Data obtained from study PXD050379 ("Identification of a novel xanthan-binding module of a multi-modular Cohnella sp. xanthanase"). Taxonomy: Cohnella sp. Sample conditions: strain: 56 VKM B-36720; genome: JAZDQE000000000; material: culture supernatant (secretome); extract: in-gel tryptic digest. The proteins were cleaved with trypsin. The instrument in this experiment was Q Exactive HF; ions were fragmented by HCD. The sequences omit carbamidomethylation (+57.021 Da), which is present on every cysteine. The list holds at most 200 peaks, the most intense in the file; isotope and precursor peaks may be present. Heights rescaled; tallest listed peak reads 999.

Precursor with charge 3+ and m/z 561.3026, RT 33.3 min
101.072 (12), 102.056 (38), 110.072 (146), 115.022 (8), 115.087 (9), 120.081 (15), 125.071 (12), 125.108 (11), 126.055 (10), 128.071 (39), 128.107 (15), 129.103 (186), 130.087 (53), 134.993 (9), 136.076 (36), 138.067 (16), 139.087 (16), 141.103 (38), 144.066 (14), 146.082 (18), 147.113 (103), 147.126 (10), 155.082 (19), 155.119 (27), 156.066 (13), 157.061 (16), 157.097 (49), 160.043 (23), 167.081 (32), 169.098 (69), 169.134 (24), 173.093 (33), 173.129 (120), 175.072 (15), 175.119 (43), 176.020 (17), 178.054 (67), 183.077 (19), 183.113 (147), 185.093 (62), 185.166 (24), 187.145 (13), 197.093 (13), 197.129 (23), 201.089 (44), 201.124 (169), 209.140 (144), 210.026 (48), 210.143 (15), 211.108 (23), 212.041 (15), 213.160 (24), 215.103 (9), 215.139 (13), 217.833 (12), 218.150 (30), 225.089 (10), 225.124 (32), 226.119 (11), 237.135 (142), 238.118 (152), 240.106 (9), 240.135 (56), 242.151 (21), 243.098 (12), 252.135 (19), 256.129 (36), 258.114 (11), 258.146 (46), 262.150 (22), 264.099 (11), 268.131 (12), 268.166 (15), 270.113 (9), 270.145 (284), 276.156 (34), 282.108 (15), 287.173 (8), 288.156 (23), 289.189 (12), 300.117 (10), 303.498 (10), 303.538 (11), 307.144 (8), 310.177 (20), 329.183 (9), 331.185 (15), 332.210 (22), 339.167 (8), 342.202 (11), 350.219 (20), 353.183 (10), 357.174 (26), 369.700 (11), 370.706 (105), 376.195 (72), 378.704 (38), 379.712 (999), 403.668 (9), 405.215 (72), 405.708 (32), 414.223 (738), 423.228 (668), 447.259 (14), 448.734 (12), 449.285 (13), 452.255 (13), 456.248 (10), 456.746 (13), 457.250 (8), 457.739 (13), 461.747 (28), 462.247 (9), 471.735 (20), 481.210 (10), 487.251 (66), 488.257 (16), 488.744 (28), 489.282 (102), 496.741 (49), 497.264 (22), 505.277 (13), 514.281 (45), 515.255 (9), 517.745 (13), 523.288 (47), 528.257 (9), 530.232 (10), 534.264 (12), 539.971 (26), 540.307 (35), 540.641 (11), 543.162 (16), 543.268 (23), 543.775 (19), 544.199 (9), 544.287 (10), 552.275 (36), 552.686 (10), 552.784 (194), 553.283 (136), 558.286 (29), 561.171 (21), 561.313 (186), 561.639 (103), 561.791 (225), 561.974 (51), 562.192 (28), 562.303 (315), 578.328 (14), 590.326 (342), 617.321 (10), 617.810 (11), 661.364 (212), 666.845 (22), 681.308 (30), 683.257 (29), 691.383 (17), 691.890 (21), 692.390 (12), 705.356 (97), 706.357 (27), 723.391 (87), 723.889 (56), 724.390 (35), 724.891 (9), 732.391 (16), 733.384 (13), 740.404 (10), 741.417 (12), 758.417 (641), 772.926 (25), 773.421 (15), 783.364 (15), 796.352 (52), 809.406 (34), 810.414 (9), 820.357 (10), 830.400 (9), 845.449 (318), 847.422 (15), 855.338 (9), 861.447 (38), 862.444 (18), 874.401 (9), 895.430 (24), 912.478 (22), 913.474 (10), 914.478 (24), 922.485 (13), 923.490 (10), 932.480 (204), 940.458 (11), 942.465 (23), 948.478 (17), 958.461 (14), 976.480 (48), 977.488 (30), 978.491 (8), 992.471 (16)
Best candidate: HVLVEKPM(ox)GLDSAAAK
Assignment confidence: fairly high
Other contenders: -
Modifications: oxidation on M8
Molecular formula: C73H124N20O23S
Calculated monoisotopic mass: 1680.8869 Da
Error: -0.5 ppm
Matched intensity: 18%
Bond coverage: 11 of 15
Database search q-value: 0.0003
Precursor neutral mass: 1680.886 Da
Residues the ladder does not order: P7-M8, G9-D11, S12-A13
Labelled peaks: 147.113 [y1], 218.150 [y2], 289.189 [y3], 447.259 [y5], 732.391 [y8], 976.480 [y10], 488.744 [y10^2], 552.784 [y11^2], 617.321 [y12^2], 666.845 [y13^2], 723.391 [y14^2], 772.926 [y15^2], 237.135 [b2], 350.219 [b3], 449.285 [b4], 578.328 [b5], 129.103 [y1-18], 130.087 [y1-17], 201.124 [y2-17], 329.183 [y7-18^2], 912.478 [y10-64], 958.461 [y10-18], 456.746 [y10-64^2], 332.210 [b3-18], 209.140 [a2], 539.971 [prec-64^3], 102.056 [E immonium], 110.072 [H immonium], 210.143 [a2+i], 457.250 [y10-64^2+i], 540.307 [prec-64^3+i], 540.641 [prec-64^3+2i], 553.283 [y11^2+i], 723.889 [y14^2+i], 724.390 [y14^2+2i], 724.891 [y14^2+3i], 773.421 [y15^2+i], 913.474 [y10-64+i], 977.488 [y10+i], 978.491 [y10+2i]